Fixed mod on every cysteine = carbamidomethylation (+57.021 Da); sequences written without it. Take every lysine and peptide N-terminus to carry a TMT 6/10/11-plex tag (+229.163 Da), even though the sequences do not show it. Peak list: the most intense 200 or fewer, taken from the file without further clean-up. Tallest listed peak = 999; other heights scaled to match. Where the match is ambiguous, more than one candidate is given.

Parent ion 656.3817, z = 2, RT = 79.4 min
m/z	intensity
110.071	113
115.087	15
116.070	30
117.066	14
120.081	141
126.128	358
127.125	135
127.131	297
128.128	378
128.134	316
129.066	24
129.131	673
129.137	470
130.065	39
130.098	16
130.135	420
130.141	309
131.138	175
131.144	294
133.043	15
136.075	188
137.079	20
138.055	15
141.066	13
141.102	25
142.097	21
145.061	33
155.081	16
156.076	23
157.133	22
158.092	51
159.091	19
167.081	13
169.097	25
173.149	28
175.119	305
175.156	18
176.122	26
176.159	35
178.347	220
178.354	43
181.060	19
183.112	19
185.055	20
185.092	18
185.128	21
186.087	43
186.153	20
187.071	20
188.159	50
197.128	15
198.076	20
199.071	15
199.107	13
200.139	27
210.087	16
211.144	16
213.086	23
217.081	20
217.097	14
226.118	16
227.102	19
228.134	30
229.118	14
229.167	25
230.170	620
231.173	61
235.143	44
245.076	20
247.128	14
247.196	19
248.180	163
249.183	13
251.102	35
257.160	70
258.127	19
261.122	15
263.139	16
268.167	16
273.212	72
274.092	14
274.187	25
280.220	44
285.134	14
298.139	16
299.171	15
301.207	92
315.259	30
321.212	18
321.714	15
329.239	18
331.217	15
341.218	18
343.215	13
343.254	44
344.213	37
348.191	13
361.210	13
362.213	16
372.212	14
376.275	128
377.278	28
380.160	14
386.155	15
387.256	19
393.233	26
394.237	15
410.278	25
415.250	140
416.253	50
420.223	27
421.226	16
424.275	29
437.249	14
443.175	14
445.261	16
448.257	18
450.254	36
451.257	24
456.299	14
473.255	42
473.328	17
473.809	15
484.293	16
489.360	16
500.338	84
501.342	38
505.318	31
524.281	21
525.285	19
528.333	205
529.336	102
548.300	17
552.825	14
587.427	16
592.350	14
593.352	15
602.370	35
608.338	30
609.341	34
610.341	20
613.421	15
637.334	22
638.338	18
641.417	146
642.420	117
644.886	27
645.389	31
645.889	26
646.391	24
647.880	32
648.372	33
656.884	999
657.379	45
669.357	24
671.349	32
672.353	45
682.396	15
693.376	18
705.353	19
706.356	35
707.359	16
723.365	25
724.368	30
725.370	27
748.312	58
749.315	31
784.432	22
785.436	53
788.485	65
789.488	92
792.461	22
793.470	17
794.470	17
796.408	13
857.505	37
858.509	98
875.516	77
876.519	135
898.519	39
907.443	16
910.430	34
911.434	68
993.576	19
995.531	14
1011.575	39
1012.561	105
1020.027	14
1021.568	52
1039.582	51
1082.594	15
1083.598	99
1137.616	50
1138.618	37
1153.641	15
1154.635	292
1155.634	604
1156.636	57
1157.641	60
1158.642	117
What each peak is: Imm-F = 120.081, reporter ion = 126.128, reporter ion = 127.125, reporter ion = 127.131, reporter ion = 128.128, reporter ion = 128.134, reporter ion = 129.131, reporter ion = 129.137, reporter ion = 130.135, reporter ion = 130.141, reporter ion = 131.138, reporter ion = 131.144, Imm-Y = 136.075, Imm-Y 13C = 137.079, y1-NH3 = 158.092, y1 = 175.119, y1 13C = 176.122, intact tag = 230.170, intact tag 13C = 231.173, y2-NH3 = 257.160, a1 = 273.212, y2 = 274.187, b1 = 301.207, internal NII = 341.218, internal IFS = 348.191, a2 = 387.256, b2 = 415.250, b2 13C = 416.253, y3-NH3 = 420.223, y3-NH3 13C = 421.226, y3 = 437.249, a3 = 500.338, a3 13C = 501.342, y4 = 524.281, b3 = 528.333, b3 13C = 529.336, a4 = 613.421, b4 = 641.417, b4 13C = 642.420, y5 = 671.349, y6 = 784.432, b5 = 788.485, b6-H2O = 857.505, b6 = 875.516
Plausible peptides:
1) ANIIFSYVR - 99%
Calculated monoisotopic mass: 1310.7550 Da | Share of listed intensity explained: 50% | Cleavages seen: 8 of 8 | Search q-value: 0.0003 | From protein: Thioredoxin domain-containing protein 16 (TXNDC16, Q9P2K2) | Residues: 158-166 | Protein's organism: Homo sapiens | Observed mass: 1310.749 Da

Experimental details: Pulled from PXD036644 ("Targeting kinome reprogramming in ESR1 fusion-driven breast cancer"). Species listed for the study: Homo sapiens and Mus musculus. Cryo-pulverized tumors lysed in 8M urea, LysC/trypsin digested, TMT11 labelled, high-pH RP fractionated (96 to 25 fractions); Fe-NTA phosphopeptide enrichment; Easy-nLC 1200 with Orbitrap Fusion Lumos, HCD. Enzyme: trypsin. Peptide fragmentation: HCD.